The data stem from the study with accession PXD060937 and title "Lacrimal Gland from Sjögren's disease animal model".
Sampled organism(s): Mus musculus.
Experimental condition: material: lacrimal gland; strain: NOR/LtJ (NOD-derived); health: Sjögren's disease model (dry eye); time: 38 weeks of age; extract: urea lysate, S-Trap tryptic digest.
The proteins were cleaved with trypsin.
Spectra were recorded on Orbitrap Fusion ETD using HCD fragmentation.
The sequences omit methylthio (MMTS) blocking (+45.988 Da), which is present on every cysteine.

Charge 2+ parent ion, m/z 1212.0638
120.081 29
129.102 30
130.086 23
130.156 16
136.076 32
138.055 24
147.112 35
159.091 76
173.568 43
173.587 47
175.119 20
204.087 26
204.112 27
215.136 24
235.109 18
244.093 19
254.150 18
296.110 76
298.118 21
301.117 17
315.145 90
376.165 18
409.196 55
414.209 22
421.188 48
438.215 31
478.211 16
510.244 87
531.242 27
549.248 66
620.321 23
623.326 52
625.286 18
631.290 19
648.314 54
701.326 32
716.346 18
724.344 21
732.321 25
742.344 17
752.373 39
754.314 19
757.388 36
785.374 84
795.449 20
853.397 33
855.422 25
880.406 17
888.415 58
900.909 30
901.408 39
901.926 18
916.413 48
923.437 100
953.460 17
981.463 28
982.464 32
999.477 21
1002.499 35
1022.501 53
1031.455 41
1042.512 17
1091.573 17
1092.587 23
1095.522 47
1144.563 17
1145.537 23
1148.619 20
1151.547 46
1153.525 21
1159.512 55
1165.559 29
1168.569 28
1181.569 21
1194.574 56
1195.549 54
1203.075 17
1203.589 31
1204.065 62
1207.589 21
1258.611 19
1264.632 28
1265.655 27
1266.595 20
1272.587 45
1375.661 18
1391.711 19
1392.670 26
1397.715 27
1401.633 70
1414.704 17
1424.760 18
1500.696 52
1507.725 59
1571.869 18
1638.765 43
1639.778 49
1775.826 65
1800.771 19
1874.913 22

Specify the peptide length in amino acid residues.
It has 20 residues.

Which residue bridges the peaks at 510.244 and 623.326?
gap=113.082; residue=leucine or isoleucine (L/I); residue mass=113.084

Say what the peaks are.
y1 147.112 | y2 296.110 | y3 409.196 | y4 510.244 | y5 623.326 | y6 752.373 | y8 923.437 | y9 1022.501 | y10 1151.547 | y11 1264.632 | y12 1392.670 | y13 1507.725 | y14 1638.765 | y15 1775.826 | y15^2 888.415 | y16 1874.913 | b2 235.109 | b3 421.188 | b4 549.248 | b5 648.314 | b6 785.374 | b7 916.413 | b8 1031.455 | b9 1159.512 | b10 1272.587 | b11 1401.633 | b11^2 701.326 | b12 1500.696 | b15^2 900.909 | y1-H2O 129.102 | y1-NH3 130.086 | y12-NH3 1375.661 | b4-H2O 531.242 | b5-NH3 631.290 | b12-NH3^2 742.344 | a5 620.321 | precursor-H2O^2 1203.075 | internal-DQ 244.093 | internal-GNE 301.117 | internal-WQ 315.145 | internal-YWQ 478.211 | immonium Y 136.076 | immonium W 159.091 | b15^2+i 901.408 | y14+i 1639.778

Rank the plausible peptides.
1) AYWQVHMDQLEVGNELTLCK: confident

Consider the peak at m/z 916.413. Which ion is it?
Peak m/z 916.413 -> b7: the first 7 residues (AYWQVHM), charge 1+.

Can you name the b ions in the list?
b2, b3, b4, b5, b6, b7, b8, b9, b10, b11, b12 and b15.

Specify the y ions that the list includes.
y1, y2, y3, y4, y5, y6, y8, y9, y10, y11, y12, y13, y14, y15 and y16.

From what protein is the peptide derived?
Cathepsin D (Ctsd, P18242), residues 266 to 285 (other genes whose proteins hold it: 1).